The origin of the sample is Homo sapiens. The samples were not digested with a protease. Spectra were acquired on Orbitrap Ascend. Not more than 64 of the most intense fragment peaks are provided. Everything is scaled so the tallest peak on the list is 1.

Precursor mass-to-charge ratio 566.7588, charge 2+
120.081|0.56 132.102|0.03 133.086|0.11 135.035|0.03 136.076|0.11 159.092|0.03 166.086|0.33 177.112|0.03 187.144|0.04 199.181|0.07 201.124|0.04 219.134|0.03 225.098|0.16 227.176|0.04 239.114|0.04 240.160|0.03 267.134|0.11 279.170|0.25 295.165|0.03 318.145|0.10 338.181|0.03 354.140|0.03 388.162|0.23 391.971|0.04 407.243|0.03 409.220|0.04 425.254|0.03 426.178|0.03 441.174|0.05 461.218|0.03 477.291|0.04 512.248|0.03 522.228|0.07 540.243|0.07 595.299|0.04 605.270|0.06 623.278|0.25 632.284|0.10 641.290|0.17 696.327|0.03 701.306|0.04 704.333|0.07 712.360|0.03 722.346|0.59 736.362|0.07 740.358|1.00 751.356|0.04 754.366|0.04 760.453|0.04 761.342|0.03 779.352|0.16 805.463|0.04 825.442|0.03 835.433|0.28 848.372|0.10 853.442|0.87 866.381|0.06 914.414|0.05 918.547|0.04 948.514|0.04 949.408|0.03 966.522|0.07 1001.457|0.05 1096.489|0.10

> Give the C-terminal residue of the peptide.
Phenylalanine (F)

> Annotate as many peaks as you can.
ion	m/z
imm F	120.081
imm Y	136.076
y1	166.086
b2	225.098
y2	267.134
b3	388.162
b5	632.284
a6	751.356
b6-H2O	761.342
b6	779.352
b7-H2O	848.372
b7	866.381

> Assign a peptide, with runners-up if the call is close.
#1 SHYPFFSTF (confidence 99%)
Probable co-eluting peptide: THDSVTVLLF/2 at m/z 566.31, with b2 239.114, y2 279.170, b3 354.140, b4 441.174, b5 540.243, b6 641.290, b7 740.358, b8 853.442, b9 966.522